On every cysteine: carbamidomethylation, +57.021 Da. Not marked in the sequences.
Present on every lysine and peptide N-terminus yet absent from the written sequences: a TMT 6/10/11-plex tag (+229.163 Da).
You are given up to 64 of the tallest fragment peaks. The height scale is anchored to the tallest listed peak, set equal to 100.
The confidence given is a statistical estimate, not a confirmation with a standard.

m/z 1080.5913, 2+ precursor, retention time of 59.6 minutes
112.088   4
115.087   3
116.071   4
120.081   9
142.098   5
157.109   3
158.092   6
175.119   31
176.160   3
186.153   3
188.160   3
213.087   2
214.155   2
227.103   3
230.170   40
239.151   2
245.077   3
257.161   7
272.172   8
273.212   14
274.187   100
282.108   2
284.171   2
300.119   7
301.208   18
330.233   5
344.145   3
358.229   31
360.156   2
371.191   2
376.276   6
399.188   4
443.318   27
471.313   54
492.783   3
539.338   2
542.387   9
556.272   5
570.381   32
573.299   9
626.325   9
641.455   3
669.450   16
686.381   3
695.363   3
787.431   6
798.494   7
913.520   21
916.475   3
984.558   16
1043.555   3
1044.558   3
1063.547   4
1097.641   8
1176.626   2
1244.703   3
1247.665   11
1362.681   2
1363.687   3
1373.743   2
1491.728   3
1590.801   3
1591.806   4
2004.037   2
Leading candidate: AGLVVEDALFETLPSDVR
Assignment confidence: almost certain
Mods: only the fixed ones; Monoisotopic mass: 2159.1677 Da; Error: +0.2 ppm; Share of listed intensity explained: 88%; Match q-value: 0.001; Protein match: Volume-regulated anion channel subunit LRRC8C (Lrrc8c, Q8R502); Organism: Mus musculus; Measured neutral mass: 2159.168 Da; Order not fixed by the main ion series: P14-D16
Peak labels:
112.088   4 "imm R-NH3"
115.087   3 "n/a"
116.071   4 "n/a"
120.081   9 "imm F"
142.098   5 "n/a"
157.109   3 "y_1-H2O"
158.092   6 "y_1-NH3"
175.119   31 "y_1"
176.160   3 "n/a"
186.153   3 "n/a"
188.160   3 "n/a"
213.087   2 "n/a"
214.155   2 "n/a"
227.103   3 "n/a"
230.170   40 "intact tag"
239.151   2 "n/a"
245.077   3 "internal ED"
257.161   7 "y_2-NH3"
272.172   8 "n/a"
273.212   14 "a_1"
274.187   100 "y_2"
282.108   2 "internal PSD-H2O"
284.171   2 "n/a"
300.119   7 "internal PSD"
301.208   18 "b_1"
330.233   5 "a_2"
344.145   3 "internal VED"
358.229   31 "b_2"
360.156   2 "n/a"
371.191   2 "n/a"
376.276   6 "n/a"
399.188   4 "internal PSDV"
443.318   27 "a_3"
471.313   54 "b_3"
492.783   3 "n/a"
539.338   2 "n/a"
542.387   9 "a_4"
556.272   5 "y_5-NH3"
570.381   32 "b_4"
573.299   9 "y_5"
626.325   9 "n/a"
641.455   3 "a_5"
669.450   16 "b_5"
686.381   3 "y_6"
695.363   3 "n/a"
787.431   6 "y_7"
798.494   7 "b_6"
913.520   21 "b_7"
916.475   3 "y_8"
984.558   16 "b_8"
1043.555   3 "n/a"
1044.558   3 "n/a"
1063.547   4 "y_9"
1097.641   8 "b_9"
1176.626   2 "y_10"
1244.703   3 "b_10"
1247.665   11 "y_11"
1362.681   2 "y_12"
1363.687   3 "y_12 M+1"
1373.743   2 "b_11"
1491.728   3 "y_13"
1590.801   3 "y_14"
1591.806   4 "y_14 M+1"
2004.037   2 "n/a"

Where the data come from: Derived from Mus musculus. Sample details: strain: C57BL/6 background; material: tibialis anterior muscle; health: mixed: healthy and Duchenne muscular dystrophy models; multiplexed genotypes: wild type, mdx, mdx52 (3 mice each); fraction: IEF fraction 11. Enzyme used for proteolysis: trypsin. Setup: Q Exactive, HCD.